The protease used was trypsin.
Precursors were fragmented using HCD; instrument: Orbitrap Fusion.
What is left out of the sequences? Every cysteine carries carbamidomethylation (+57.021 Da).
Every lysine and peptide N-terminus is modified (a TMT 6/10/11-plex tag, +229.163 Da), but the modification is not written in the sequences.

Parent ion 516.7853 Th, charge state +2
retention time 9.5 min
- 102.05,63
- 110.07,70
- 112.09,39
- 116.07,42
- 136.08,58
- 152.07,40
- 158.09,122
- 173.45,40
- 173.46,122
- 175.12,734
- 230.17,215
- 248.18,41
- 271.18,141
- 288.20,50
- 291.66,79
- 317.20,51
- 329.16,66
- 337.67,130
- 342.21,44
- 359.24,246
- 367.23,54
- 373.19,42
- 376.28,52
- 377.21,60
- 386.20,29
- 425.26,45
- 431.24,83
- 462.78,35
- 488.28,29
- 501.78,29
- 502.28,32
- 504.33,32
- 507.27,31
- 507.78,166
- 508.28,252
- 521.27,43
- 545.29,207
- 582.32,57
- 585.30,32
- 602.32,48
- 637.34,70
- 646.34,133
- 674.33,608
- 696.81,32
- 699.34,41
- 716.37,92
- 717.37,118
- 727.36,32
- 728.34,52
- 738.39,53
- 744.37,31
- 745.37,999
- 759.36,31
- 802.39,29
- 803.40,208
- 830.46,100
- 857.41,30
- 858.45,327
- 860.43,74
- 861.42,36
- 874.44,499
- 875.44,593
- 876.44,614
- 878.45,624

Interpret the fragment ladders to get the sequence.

Neutral mass 1031.556 Da (precursor m/z 516.7853, 2+).

y series read C-terminus first; origin at water plus a proton (19.018):
y1 175.12: +156.10 = R
y2 288.20: +113.08 = L/I
y3 359.24: +71.04 = A
y4 488.28: +129.04 = E
y5 602.32: +114.04 = N
y6 716.37: +114.05 = N
Difference between MH+ and the last y ion: 316.19 = S with the terminal +229.16

From a start of one proton (1.007), the b ions read from the N-terminal end:
b1 317.20: +316.19 = S with the terminal +229.16
b2 431.24: +114.04 = N
b3 545.29: +114.05 = N
b4 674.33: +129.04 = E
b5 745.37: +71.04 = A
b6 858.45: +113.08 = L/I
Last b ion to MH+ minus water: 156.10 = R

Peptide: SNNEAIR | calculated mass: 1031.556 Da. The masses do not tell L from I, so that choice is not read from the ladders.

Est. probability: 0.99
Ion assignments: 745.37: b5; 175.12: y1; 674.33: b4; 858.45: b6; 508.28: parent-NH3²⁺; 359.24: y3; 230.17: tag ion; 545.29: b3; 507.78: parent-H2O²⁺; 271.18: y2-NH3; 646.34: a4; 158.09: y1-NH3; 717.37: a5; 830.46: a6; 716.37: y6; 431.24: b2; 102.05: imm(E); 728.34: b5-NH3; 317.20: b1; 288.20: y2; 602.32: y5; 342.21: y3-NH3; 699.34: y6-NH3; 112.09: imm(R-NH3); 585.30: y5-NH3; 727.36: b5-H2O; 488.28: y4